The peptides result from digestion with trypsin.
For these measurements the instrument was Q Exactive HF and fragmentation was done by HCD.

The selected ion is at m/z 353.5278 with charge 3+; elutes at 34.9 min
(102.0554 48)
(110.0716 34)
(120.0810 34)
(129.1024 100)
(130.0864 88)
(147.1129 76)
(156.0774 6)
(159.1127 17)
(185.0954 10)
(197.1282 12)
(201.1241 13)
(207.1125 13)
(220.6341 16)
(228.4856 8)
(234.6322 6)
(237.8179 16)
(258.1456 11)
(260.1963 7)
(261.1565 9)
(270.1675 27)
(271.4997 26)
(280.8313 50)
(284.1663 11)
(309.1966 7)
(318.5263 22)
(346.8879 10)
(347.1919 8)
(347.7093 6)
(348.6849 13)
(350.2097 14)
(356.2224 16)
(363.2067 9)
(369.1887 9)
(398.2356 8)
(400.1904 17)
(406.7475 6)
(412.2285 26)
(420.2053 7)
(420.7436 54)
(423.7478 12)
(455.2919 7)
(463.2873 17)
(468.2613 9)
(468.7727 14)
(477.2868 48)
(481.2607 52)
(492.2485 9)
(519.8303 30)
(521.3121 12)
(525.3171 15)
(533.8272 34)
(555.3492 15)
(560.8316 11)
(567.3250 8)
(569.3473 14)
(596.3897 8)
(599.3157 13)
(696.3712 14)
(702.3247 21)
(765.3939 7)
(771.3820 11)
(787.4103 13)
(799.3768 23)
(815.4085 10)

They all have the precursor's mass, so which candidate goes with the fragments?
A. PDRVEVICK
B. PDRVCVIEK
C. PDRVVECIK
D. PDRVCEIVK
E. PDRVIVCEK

Answer: C
b and y ions with a match: 10 for A, 7 for B, 16 for C, 7 for D and 7 for E.

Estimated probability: 99%
Annotation: 102.0554 imm. E, 129.1024 y1-H2O, 130.0864 y1-NH3, 147.1129 y1, 185.0954 b3++, 234.6322 b4++, 260.1963 y2, 284.1663 b5++, 348.6849 b6++, 363.2067 y3, 369.1887 b3, 400.1904 b7++, 423.7478 y7++, 468.2613 b4, 481.2607 y8++, 492.2485 y4, 567.3250 b5, 696.3712 b6, 771.3820 a7, 799.3768 b7